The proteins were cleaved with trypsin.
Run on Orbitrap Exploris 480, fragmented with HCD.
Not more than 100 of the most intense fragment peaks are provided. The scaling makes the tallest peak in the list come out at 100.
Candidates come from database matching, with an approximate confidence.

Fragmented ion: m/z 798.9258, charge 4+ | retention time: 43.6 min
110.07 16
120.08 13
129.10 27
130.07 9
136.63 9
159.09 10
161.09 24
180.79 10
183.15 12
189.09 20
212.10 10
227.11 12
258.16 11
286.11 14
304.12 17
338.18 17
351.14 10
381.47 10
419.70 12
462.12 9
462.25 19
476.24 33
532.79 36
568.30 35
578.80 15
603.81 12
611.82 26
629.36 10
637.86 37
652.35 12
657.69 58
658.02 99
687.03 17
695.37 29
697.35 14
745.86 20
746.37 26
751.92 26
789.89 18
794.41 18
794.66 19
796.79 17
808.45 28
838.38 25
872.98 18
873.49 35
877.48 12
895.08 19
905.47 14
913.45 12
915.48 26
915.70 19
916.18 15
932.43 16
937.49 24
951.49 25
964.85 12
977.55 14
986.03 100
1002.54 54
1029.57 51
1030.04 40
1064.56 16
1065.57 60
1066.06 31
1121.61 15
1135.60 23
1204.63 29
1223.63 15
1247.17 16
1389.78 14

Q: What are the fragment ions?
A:
* 905.47 = y8
* 637.86 = y12 2+
* 695.37 = y13 2+
* 751.92 = y14 2+
* 808.45 = y15 2+
* 872.98 = y16 2+
* 937.49 = y17 2+
* 986.03 = y18 2+
* 657.69 = y18 3+
* 1121.61 = y21 2+
* 189.09 = b2
* 304.12 = b3
* 838.38 = b7
* 419.70 = b7 2+
* 951.49 = b8
* 476.24 = b8 2+
* 1064.56 = b9
* 532.79 = b9 2+
* 1135.60 = b10
* 568.30 = b10 2+
* 611.82 = b11 2+
* 129.10 = y1-H2O
* 629.36 = y12-NH3 2+
* 286.11 = b3-H2O
* 1204.63 = b11-H2O
* 161.09 = a2
* 794.41 = p-H2O 4+
* 794.66 = p-NH3 4+
* 227.11 = internal PE
* 697.35 = internal PEELLD
* 110.07 = imm H
* 120.08 = imm F
* 658.02 = y18 3+ iso1
* 873.49 = y16 2+ iso1

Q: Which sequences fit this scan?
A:
- TSDFLHHLLASPEELLDAGLKESLRSEGK	0.99

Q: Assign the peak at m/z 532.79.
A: m/z 532.79 is labelled b9 2+, which refers to the first 9 residues (TSDFLHHLL), charge 2+.

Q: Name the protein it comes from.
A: Uncharacterized protein (C3Y92_07960, A0A4P6HPR6, Solidesulfovibrio carbinolicus), residues 213 to 241.

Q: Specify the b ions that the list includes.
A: b2, b3, b7, b8, b9, b10 and b11.

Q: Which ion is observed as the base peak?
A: You are looking at y18 2+ at m/z 986.03, which corresponds to the last 18 residues (PEELLDAGLKESLRSEGK), charge 2+.